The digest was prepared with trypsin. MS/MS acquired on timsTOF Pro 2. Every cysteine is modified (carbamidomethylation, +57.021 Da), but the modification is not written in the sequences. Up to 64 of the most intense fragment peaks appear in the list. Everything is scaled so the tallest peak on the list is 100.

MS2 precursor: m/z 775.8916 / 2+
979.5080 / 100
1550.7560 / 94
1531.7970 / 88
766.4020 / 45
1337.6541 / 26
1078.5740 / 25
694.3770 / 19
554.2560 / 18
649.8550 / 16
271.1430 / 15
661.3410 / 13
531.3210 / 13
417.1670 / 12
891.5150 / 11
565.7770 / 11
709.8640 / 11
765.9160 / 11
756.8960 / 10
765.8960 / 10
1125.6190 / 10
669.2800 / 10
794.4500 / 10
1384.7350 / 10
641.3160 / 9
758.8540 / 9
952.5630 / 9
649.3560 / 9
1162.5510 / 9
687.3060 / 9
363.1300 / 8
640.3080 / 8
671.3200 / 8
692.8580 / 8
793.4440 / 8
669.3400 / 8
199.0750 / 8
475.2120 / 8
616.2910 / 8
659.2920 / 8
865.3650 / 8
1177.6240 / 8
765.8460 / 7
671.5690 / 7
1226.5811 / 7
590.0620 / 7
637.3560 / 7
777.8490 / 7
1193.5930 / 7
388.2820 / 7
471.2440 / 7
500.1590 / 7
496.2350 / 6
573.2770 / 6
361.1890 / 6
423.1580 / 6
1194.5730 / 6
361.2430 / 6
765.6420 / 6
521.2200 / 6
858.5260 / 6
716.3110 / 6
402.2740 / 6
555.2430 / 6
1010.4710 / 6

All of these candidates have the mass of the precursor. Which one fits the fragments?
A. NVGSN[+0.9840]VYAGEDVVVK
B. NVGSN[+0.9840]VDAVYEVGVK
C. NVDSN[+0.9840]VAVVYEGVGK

B, sequence NVGSN[+0.9840]VDAVYEVGVK.

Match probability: 98%
Peak annotations: 271.1430 [b3] | 402.2740 [y4] | 531.3210 [y5] | 554.2560 [b6-H2O] | 555.2430 [b6-NH3] | 669.2800 [b7-H2O] | 669.3400 [y13++] | 687.3060 [b7] | 694.3770 [y6] | 709.8640 [y14-H2O++] | 793.4440 [y7] | 979.5080 [y9] | 1078.5740 [y10] | 1193.5930 [y11] | 1337.6541 [y13]